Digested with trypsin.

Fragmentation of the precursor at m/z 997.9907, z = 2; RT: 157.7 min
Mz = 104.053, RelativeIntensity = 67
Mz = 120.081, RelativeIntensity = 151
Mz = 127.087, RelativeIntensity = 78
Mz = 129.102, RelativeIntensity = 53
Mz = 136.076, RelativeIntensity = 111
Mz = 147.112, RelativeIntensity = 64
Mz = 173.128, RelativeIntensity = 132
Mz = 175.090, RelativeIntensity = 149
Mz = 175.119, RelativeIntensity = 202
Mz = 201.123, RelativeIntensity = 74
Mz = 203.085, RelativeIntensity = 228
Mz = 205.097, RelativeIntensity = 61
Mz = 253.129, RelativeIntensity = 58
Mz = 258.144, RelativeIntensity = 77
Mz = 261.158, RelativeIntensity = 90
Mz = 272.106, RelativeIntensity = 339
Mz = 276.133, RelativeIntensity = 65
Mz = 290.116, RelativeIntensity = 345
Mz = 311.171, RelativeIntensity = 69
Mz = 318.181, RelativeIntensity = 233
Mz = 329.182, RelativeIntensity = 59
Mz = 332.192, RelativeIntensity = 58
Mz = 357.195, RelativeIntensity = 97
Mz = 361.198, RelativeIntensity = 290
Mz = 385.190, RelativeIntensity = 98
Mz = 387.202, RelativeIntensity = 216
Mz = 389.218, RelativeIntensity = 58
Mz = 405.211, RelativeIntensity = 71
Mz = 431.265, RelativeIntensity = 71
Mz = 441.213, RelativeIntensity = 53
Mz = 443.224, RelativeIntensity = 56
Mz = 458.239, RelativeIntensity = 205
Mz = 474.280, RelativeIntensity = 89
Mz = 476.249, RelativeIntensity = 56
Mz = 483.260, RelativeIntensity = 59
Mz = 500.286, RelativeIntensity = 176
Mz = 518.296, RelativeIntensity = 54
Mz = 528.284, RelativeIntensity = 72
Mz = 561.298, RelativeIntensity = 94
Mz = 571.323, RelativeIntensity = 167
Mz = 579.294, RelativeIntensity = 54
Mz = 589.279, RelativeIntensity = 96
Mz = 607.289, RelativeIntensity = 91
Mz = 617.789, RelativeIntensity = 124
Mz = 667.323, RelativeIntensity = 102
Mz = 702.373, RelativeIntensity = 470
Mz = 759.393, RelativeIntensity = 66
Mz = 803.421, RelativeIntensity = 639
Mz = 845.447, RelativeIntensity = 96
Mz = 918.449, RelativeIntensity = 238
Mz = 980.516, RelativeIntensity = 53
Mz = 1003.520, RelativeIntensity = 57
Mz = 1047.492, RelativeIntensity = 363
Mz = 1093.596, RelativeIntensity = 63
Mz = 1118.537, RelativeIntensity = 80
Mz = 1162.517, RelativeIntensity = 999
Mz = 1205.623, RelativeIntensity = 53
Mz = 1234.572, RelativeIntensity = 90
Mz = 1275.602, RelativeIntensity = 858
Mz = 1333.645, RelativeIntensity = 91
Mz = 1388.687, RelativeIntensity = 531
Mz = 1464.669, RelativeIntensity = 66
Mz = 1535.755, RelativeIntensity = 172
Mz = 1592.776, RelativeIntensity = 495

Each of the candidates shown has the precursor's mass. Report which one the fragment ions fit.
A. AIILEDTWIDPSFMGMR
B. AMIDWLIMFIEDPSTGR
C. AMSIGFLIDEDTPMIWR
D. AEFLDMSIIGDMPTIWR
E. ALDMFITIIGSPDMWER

Candidate C, AMSIGFLIDEDTPMIWR. Matched b and y ions per candidate: 1 for A, 2 for B, 15 for C, 5 for D and 1 for E.

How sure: almost certain, 99%
Peak annotations: 104.053 (immonium M) | 120.081 (immonium F) | 173.128 (int SI-28) | 175.090 (a2) | 175.119 (y1) | 201.123 (int SI) | 203.085 (b2) | 205.097 (int GF) | 258.144 (int SIG) | 261.158 (int FL) | 272.106 (b3-18) | 290.116 (b3) | 318.181 (int IGF) | 361.198 (y2) | 385.190 (b4-18) | 405.211 (int SIGF) | 431.265 (int IGFL) | 474.280 (y3) | 579.294 (a6) | 589.279 (b6-18) | 607.289 (b6) | 702.373 (y5) | 803.421 (y6) | 918.449 (y7) | 1047.492 (y8) | 1162.517 (y9) | 1275.602 (y10) | 1388.687 (y11) | 1535.755 (y12) | 1592.776 (y13)